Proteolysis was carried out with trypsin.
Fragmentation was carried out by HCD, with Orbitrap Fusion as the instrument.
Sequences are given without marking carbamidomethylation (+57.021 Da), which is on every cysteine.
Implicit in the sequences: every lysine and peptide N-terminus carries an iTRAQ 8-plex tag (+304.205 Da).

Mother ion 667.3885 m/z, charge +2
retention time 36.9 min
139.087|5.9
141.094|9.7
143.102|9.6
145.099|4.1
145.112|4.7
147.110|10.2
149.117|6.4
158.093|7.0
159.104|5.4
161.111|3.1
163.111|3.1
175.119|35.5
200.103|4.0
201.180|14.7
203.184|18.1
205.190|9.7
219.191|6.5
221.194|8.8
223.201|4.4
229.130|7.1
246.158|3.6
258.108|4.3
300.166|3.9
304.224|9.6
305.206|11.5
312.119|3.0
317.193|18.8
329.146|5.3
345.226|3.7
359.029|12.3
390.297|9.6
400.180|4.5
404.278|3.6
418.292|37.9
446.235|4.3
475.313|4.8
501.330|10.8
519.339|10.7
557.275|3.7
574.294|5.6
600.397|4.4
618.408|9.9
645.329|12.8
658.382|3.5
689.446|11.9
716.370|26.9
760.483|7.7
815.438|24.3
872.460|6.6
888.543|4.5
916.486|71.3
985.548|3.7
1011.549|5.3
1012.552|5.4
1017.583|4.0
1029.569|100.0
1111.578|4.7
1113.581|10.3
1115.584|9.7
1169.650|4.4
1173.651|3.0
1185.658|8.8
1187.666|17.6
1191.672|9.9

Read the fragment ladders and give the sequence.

From precursor m/z 667.3885 and charge 2+, the neutral mass comes to 1332.762 Da.

Take water plus a proton (19.018) as the start and read the y series from the C-terminus:
y1 175.119: +156.101 = R
y2 246.158: +71.039 = A
y3 317.193: +71.035 = A
y4 446.235: +129.042 = E
y5 574.294: +128.059 = Q
y6 645.329: +71.035 = A
y7 716.370: +71.041 = A
y8 815.438: +99.068 = V
y9 916.486: +101.048 = T
Step from the last y ion to MH+: 417.28 = L/I with the terminal +304.21

Beginning at a proton (1.007), read the b ions from the N-terminus:
b1 418.292: +417.285 = L/I with the terminal +304.21
b2 519.339: +101.047 = T
b3 618.408: +99.069 = V
b4 689.446: +71.038 = A
b5 760.483: +71.037 = A
b6 888.543: +128.060 = Q
b7 1017.583: +129.040 = E
Last b -> MH+ - H2O (whole peptide): 298.18 = a gap (residues unknown)

Peptide match LTVAAQEAAR; calc. mass 1332.767 Da. Note that the steps do not separate L from I.

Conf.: confident
Peaks accounted for: 158.093 -> y_1-NH3; 175.119 -> y_1; 200.103 -> int. AQ; 229.130 -> y_2-NH3; 246.158 -> y_2; 258.108 -> int. QE; 300.166 -> y_3-NH3; 317.193 -> y_3; 329.146 -> int. AQE; 390.297 -> a_1; 400.180 -> int. AAQE; 418.292 -> b_1; 446.235 -> y_4; 501.330 -> b_2-H2O; 519.339 -> b_2; 557.275 -> y_5-NH3; 574.294 -> y_5; 600.397 -> b_3-H2O; 618.408 -> b_3; 645.329 -> y_6; 658.382 -> prec-H2O^2; 689.446 -> b_4; 716.370 -> y_7; 760.483 -> b_5; 815.438 -> y_8; 888.543 -> b_6; 916.486 -> y_9; 1017.583 -> b_7